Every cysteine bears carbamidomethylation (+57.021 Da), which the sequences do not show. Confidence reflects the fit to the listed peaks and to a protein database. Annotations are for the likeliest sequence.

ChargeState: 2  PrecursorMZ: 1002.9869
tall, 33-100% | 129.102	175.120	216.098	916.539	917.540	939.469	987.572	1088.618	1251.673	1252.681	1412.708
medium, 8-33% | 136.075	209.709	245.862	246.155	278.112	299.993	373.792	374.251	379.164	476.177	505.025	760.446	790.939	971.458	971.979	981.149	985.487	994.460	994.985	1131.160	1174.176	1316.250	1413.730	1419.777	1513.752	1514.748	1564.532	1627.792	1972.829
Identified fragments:
136.075	immonium Y
175.120	y1
216.098	b2
246.155	y2
278.112	NY internal
374.251	y3
379.164	b3
476.177	b4-NH3
760.446	y6
916.539	y8
917.540	y8 M+1
987.572	y9
994.460	p-NH3++
1088.618	y10
1251.673	y11
1252.681	y11 M+1
Sequence: TNYNTCYTAGVCLLKAR
Certainty: 99%
Molecular formula: C85H137N25O27S2; Calculated monoisotopic mass: 2003.9557 Da; Mass error: +1.8 ppm; Matched intensity: 55%; Precursor neutral mass: 2003.959 Da; Order not fixed by the main ion series: T1-N2, N4-C6, G10-V11, C12-L14

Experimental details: Conditions of this sample: run type: standard. The peptide ions were fragmented by HCD. Sample: chemically synthesised peptides.